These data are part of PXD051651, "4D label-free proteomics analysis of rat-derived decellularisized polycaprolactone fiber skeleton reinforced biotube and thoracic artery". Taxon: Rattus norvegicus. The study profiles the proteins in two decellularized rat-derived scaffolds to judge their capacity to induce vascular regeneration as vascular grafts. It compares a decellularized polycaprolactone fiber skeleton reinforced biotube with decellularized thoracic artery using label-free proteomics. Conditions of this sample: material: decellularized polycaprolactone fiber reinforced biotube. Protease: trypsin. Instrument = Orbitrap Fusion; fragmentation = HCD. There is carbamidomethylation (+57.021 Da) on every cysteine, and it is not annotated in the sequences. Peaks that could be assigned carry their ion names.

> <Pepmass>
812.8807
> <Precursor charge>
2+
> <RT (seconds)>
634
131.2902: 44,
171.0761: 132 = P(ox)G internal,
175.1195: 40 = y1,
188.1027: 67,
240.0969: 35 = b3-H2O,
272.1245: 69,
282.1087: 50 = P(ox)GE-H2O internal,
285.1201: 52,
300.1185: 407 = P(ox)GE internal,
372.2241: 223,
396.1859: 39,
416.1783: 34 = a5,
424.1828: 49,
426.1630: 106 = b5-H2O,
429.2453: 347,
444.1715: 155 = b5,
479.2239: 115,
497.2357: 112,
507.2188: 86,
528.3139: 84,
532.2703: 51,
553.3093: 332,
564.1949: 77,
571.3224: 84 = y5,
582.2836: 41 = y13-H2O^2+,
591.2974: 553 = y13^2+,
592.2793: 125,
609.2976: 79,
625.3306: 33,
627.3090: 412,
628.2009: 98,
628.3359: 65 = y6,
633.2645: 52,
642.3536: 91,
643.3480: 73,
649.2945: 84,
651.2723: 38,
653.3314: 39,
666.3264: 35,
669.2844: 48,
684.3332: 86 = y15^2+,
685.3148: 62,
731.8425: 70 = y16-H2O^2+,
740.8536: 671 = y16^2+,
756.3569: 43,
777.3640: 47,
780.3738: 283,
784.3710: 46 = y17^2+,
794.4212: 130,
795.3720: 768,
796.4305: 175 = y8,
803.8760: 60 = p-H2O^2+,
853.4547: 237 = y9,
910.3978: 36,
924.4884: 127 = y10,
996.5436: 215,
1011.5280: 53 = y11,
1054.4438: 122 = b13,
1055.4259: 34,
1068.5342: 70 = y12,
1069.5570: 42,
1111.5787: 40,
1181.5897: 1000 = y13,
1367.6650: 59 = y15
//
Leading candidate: GSP(ox)GEP(ox)GSAGPAGP(ox)P(ox)GLR
Assignment confidence: likely